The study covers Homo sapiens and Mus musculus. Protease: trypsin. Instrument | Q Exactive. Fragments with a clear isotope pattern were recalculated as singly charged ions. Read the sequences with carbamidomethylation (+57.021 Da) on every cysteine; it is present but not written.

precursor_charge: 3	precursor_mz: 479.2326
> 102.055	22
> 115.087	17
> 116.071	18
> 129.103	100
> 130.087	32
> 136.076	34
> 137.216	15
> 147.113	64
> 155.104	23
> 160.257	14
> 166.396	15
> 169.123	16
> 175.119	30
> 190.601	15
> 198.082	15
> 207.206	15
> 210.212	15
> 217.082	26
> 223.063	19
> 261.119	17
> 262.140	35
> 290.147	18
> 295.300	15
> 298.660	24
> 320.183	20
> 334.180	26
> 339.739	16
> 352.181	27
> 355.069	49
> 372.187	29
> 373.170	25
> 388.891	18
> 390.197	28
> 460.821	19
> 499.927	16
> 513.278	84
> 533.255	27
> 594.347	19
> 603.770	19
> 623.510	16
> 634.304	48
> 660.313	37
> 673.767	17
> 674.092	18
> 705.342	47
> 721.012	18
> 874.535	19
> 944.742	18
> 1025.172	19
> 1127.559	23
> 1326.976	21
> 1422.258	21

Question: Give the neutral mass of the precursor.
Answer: 1434.676 Da, from (m/z − 1.00728) × 3.

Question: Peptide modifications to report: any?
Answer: Yes, the peptide carries oxidation on M5 and methylation on E9.

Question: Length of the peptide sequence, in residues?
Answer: 12 residues long.

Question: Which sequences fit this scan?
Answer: IRDQM(+15.99)AATE(+14.02)QDK (good, 90%)

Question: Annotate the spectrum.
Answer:
147.113 → y1
262.140 → y2
390.197 → y3
533.255 → y4
634.304 → y5
705.342 → y6
513.278 → b4
660.313 → b5
129.103 → y1-H2O
130.087 → y1-NH3
372.187 → y3-H2O
373.170 → y3-NH3

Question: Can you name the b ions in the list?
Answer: b4 and b5.

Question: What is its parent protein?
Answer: Sarcoplasmic/endoplasmic reticulum calcium ATPase 1 (ATP2A1, O14983, Homo sapiens), residues 235 to 246; the same sequence is also encoded elsewhere (other genes: 1).

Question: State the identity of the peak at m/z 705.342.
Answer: m/z 705.342 = y6; the last 6 residues (ATEQDK), charge 1+.

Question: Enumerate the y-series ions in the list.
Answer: y1, y2, y3, y4, y5 and y6.